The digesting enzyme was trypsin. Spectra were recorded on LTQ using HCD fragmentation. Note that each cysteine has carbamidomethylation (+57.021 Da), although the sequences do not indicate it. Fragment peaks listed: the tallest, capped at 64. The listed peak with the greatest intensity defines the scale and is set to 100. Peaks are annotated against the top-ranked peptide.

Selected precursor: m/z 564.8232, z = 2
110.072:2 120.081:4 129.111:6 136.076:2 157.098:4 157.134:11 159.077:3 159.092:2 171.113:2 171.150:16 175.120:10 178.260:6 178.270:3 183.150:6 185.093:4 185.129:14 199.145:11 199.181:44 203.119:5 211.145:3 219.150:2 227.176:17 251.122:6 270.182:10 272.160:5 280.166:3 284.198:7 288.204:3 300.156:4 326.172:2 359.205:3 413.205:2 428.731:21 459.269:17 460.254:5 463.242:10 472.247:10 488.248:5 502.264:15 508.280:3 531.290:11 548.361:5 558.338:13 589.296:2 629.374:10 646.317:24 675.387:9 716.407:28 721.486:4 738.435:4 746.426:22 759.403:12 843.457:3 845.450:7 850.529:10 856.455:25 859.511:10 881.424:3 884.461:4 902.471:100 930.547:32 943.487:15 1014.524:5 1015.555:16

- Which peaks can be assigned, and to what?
  902.471 is y_10+, 199.181 is a_2+, 716.407 is y_8+, 227.176 is b_2+, 459.269 is y_5+, 1015.555 is y_11+, 558.338 is y_6+, 629.374 is y_7+, 175.120 is y_1+, 284.198 is b_3+, 845.450 is y_9+, 157.098 is internal VG, 300.156 is internal LGE, 884.461 is y_10-H2O+, 508.280 is y_11++, 159.077 is internal SA, 171.113 is internal LG

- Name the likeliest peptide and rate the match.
  ILGESAVGAGVR (very strong)

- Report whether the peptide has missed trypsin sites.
  No missed cleavages.